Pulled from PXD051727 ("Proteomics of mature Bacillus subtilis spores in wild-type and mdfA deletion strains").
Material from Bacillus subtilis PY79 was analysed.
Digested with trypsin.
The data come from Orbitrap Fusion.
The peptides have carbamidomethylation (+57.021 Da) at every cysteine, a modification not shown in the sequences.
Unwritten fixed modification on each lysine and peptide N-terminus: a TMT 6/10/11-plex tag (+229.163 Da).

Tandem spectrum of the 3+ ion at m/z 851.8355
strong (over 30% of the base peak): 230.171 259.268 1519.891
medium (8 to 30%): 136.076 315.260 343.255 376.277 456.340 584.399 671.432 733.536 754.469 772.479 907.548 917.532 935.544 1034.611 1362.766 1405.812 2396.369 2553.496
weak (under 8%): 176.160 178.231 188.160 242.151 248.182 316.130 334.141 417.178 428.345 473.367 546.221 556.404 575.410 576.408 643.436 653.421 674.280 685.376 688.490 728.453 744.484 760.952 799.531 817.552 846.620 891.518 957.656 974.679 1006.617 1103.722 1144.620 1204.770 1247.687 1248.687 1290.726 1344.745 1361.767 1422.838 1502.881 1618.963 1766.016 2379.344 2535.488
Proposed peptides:
#1 LLQSTYVPW(+31.99)TEQLKK (probable, 90%)
Chemical formula: C110[13C]12H196N23[15N]3O32
Theoretical neutral mass: 2552.4823 Da
Precursor mass error: +0.9 ppm
Intensity explained: 64%
Backbone bonds with an ion: 14 of 14
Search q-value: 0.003
From protein: Spore coat protein I (cotI, O34656)
Protein's organism: Bacillus subtilis
Observed mass: 2552.485 Da
Order taken from the database: none
Assignments: 136.08 [imm. Y]; 230.17 [intact tag]; 242.15 [LQ internal]; 315.26 [a1]; 316.13 [PW(+31.99) internal]; 343.26 [b1]; 376.28 [y1]; 417.18 [PW(+31.99)T internal]; 428.35 [a2]; 456.34 [b2]; 546.22 [PW(+31.99)TE internal]; 556.40 [a3]; 584.40 [b3]; 643.44 [a4]; 653.42 [b4-H2O]; 671.43 [b4]; 674.28 [PW(+31.99)TEQ internal]; 728.45 [EQLK internal]; 733.54 [y2]; 744.48 [a5]; 754.47 [b5-H2O]; 772.48 [b5]; 846.62 [y3]; 891.52 [y10++]; 907.55 [a6]; 917.53 [b6-H2O]; 935.54 [b6]; 957.66 [y4-NH3]; 974.68 [y4]; 1006.62 [a7]; 1034.61 [b7]; 1103.72 [y5]; 1204.77 [y6]; 1405.81 [y7-NH3]; 1422.84 [y7]; 1519.89 [y8]; 1618.96 [y9]; 2553.50 [precursor]